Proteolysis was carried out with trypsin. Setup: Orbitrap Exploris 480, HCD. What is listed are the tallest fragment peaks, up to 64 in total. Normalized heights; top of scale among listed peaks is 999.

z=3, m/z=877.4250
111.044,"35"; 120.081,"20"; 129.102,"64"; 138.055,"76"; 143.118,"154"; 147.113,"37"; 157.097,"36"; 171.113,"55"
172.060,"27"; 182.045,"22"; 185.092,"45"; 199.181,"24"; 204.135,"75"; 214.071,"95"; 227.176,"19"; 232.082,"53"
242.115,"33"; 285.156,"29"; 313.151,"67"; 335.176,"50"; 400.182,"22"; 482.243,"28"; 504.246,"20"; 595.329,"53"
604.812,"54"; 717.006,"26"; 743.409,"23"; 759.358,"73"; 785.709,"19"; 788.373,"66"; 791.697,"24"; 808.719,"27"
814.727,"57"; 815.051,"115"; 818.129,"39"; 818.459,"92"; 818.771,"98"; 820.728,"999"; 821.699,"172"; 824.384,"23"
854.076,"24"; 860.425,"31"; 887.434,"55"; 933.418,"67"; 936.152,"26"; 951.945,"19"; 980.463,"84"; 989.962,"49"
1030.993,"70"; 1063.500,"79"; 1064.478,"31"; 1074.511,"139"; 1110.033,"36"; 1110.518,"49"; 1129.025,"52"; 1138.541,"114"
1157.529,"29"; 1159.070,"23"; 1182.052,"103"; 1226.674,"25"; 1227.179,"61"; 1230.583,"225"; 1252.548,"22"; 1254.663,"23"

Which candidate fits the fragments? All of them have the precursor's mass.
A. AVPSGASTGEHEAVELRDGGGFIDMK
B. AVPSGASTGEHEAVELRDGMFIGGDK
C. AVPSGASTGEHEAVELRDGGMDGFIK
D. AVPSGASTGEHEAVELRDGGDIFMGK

It's D: AVPSGASTGEHEAVELRDGGDIFMGK.

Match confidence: very strong, 99%
Marked peaks:
mz,ion
120.081,imm F
129.102,y1-H2O
143.118,a2
147.113,y1
171.113,b2
204.135,y2
242.115,int. PSG
313.151,int. PSGA
335.176,y3
400.182,int. PSGAS
482.243,y4
595.329,y5
604.812,y11^2
759.358,b16-H2O^2
788.373,y23^3
820.728,y24^3
887.434,y16^2
951.945,y17^2
980.463,y18^2
1030.993,y19^2
1074.511,y20^2
1110.033,y21^2
1138.541,y22^2
1182.052,y23^2
1230.583,y24^2